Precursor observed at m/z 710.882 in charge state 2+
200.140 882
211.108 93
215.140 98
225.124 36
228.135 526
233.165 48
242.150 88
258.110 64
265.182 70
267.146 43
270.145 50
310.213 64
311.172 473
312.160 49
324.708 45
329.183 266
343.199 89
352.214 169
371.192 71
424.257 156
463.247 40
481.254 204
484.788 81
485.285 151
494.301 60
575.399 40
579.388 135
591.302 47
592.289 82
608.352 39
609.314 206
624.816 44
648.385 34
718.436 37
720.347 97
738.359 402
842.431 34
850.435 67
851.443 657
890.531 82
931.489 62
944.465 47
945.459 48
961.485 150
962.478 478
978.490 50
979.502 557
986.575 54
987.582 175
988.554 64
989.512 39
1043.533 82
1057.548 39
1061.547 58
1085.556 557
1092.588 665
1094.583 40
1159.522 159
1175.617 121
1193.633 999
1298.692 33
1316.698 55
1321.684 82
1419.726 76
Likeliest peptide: NLTLQLEQESNK(+4.03)
Confidence: very high
Also possible: none
Molecular formula: C59H97[2H]4N17O23
Calculated monoisotopic mass: 1419.7507 Da
Bonds covered: 9 of 11
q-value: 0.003
Taxon: Homo sapiens
Neutral mass: 1419.749 Da
Residues whose order the peaks leave open: N1-L2, N11-K12
Fragment matches:
200.140 882 a2
211.108 93 b2-17
215.140 98 internal-LT
225.124 36 unknown
228.135 526 b2
233.165 48 unknown
242.150 88 internal-LQ
258.110 64 internal-EQ
265.182 70 y2
267.146 43 unknown
270.145 50 unknown
310.213 64 unknown
311.172 473 b3-18
312.160 49 unknown
324.708 45 unknown
329.183 266 b3
343.199 89 internal-TLQ
352.214 169 y3
371.192 71 internal-QLE
424.257 156 b4-18
463.247 40 y4-18
481.254 204 y4
484.788 81 unknown
485.285 151 unknown
494.301 60 unknown
575.399 40 unknown
579.388 135 unknown
591.302 47 y5-18
592.289 82 y5-17
608.352 39 unknown
609.314 206 y5
624.816 44 unknown
648.385 34 unknown
718.436 37 unknown
720.347 97 y6-18
738.359 402 y6
842.431 34 unknown
850.435 67 unknown
851.443 657 y7
890.531 82 unknown
931.489 62 unknown
944.465 47 unknown
945.459 48 unknown
961.485 150 y8-18
962.478 478 y8-17
978.490 50 unknown
979.502 557 y8
986.575 54 unknown
987.582 175 unknown
988.554 64 unknown
989.512 39 unknown
1043.533 82 unknown
1057.548 39 unknown
1061.547 58 unknown
1085.556 557 unknown
1092.588 665 y9
1094.583 40 unknown
1159.522 159 unknown
1175.617 121 y10-18
1193.633 999 y10
1298.692 33 unknown
1316.698 55 unknown
1321.684 82 unknown
1419.726 76 unknown

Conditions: Sampled organism(s): Homo sapiens. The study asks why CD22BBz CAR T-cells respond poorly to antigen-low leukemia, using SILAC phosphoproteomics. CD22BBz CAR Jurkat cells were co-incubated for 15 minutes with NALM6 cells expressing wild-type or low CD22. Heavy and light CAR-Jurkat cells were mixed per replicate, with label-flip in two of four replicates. Proteolysis was carried out with trypsin. Note that the instrument was Q Exactive HF-X. These are deconvoluted peaks, so an ion of higher charge, the precursor included, can appear at its 1+ m/z.